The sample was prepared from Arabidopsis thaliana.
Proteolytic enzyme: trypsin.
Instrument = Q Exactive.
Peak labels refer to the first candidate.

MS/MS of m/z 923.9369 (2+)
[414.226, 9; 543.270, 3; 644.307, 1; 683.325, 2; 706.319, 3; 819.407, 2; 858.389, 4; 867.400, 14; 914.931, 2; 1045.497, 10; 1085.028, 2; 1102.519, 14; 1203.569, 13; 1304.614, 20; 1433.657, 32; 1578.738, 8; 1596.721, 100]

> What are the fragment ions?
y5 (706.319) | y6 +I (819.407) | y8 +PE (1045.497) | y9 +G (1102.519) | y10 +T (1203.569) | y11 +T (1304.614) | y12 +E (1433.657) | y13 +Y (1596.721) | y14(2+) +H (867.400) | b5 (644.307) | y14-18(2+) (858.389) | precursor-18(2+) (914.931)

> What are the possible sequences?
IHYETTGPEIWEDTR (confidence 99%)